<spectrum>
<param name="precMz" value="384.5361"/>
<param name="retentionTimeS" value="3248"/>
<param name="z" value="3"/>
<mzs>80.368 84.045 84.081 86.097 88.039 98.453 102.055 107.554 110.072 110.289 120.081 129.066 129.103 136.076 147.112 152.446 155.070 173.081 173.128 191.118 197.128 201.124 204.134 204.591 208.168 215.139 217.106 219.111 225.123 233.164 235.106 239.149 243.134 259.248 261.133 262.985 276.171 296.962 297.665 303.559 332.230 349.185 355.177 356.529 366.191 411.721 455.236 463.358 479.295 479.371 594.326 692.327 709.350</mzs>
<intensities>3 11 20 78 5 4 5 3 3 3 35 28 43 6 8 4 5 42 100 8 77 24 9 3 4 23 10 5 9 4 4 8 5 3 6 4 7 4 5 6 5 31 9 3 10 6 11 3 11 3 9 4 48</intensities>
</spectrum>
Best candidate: EISLDDFKGK 99%
Chemical formula: C51H82N12O18 | Monoisotopic mass: 1150.5870 Da | Neutral mass: 1150.586 Da | Order not fixed by the main ion series: E1-I2
What each peak is: {"E-H2O immonium": 84.045, "K-NH3 immonium": 84.081, "L/I immonium": 86.097, "D immonium": 88.039, "a1+": 102.055, "F immonium": 120.081, "y1-H2O+": 129.103, "y1+": 147.112, "y2+": 204.134, "a2+": 215.139, "b2-H2O+": 225.123, "b2+": 243.134, "y5++": 297.665, "y3+": 332.230, "y6++": 355.177, "y7++": 411.721, "y8++": 455.236, "y4+": 479.295, "y5+": 594.326, "y6-NH3+": 692.327, "y6+": 709.350}

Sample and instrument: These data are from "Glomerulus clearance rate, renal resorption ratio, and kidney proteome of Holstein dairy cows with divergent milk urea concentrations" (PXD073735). Material from Bos taurus was analysed. Sample details: strain: German Holstein; material: kidney cortex and medulla; medium: total mixed ration, 15% crude protein. The protease used was trypsin. Recorded on Q Exactive HF.